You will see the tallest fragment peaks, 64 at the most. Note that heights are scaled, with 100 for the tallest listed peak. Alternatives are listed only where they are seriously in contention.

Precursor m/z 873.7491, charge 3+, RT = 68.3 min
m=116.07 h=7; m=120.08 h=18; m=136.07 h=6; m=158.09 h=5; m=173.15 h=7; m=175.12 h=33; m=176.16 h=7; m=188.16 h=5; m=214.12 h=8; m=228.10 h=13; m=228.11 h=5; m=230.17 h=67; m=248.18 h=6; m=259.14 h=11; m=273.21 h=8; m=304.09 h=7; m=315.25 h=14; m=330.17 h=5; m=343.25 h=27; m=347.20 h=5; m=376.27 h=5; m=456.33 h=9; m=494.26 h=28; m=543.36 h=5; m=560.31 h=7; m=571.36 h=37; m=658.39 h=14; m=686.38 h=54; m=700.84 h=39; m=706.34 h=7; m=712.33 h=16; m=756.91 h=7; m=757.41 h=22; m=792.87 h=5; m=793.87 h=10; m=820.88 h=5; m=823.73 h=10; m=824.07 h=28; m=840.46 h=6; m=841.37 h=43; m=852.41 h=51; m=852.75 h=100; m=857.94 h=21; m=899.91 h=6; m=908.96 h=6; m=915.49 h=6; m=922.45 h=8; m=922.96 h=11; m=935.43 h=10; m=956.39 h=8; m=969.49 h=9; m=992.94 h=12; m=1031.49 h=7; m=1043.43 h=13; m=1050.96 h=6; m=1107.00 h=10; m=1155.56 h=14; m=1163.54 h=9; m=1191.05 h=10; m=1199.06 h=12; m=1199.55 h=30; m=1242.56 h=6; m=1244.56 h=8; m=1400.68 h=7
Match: (tmt)-LLDDAM(ox)EADK(tmt)SDEW(diox)FATR
ID confidence: probable
Could also be: n/a
Modified residues: a TMT 6/10/11-plex tag on the N-terminus, oxidation on M6, a TMT 6/10/11-plex tag on K10 and dioxidation on W14; Monoisotopic mass: 2618.2576 Da; Mass error: -12.3 ppm; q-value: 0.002; Observed mass: 2618.225 Da; Order not shown by the fragments: M6-E7, A8-D9, A16-T17
Matched peaks:
ion	m/z
prec-CH4SO^3 M+1	852.75
cleaved tag	230.17
b4	686.38
prec-CH4SO^3	852.41
y6	841.37
y9^2	700.84
b3	571.36
y1	175.12
y4	494.26
b1	343.25
b5	757.41
immonium F	120.08
y5	712.33
a1	315.25
a4	658.39
b9-CH4SO	1155.56
y8	1043.43
y2-NH3	259.14
y11^2	793.87
b16-H2O^2	1163.54
b7-CH4SO	969.49
b2	456.33
y7	956.39
y9	1400.68
int DK(tmt)S	560.31
b6-CH4SO	840.46
y3-NH3	330.17
y1-NH3	158.09
a3	543.36
y3	347.20

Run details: Species of origin: Mus musculus. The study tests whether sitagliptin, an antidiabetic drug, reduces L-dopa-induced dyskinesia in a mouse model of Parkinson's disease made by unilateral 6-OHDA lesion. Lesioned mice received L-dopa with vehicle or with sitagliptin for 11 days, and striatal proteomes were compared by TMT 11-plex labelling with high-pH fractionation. Conditions of this sample: run type: fraction series; material: striatum; mixed conditions: vehicle + L-dopa and sitagliptin + L-dopa; fraction: fraction 05. The enzyme used for digestion was trypsin. The mass spectrometer used was Orbitrap Exploris 240, with HCD as the fragmentation method.